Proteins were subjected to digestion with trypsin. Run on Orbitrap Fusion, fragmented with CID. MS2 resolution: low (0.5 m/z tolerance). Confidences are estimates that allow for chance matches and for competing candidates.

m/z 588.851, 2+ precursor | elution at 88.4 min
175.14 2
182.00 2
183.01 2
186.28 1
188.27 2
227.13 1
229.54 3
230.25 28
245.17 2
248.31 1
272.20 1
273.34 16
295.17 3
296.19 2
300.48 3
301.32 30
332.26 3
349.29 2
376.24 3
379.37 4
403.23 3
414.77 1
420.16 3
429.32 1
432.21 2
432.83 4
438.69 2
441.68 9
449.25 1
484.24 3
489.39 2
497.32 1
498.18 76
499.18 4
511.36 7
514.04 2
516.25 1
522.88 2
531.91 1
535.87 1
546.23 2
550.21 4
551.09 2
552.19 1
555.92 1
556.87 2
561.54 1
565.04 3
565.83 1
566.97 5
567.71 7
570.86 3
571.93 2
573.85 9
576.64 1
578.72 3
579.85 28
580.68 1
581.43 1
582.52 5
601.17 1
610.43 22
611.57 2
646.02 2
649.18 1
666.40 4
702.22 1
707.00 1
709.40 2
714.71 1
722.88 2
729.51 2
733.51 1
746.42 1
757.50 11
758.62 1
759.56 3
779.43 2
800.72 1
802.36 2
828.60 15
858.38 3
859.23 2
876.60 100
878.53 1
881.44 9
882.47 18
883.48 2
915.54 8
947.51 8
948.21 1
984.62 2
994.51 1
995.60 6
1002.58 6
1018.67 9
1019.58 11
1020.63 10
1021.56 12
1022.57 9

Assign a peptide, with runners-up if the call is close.
[TMT6plex]-APLVFASSR 99%

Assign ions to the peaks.
175.14 y1, 245.17 y2-NH3, 273.34 a1, 301.32 b1, 332.26 y3-NH3, 403.23 y4-NH3, 420.16 y4, 511.36 b3, 550.21 y5-NH3, 551.09 y5-NH3 isotope, 579.85 precursor-H2O^2, 582.52 a4, 610.43 b4, 611.57 b4 isotope, 666.40 y6, 757.50 b5, 758.62 b5 isotope, 828.60 b6, 858.38 y8-H2O, 859.23 y8-H2O isotope, 876.60 y8, 915.54 b7, 1002.58 b8

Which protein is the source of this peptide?
Septum-promoting GTP-binding protein 1 (PAPYR_1248, A0ABQ8UVF3), residues 148 to 156.

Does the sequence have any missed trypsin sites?
No missed cleavages.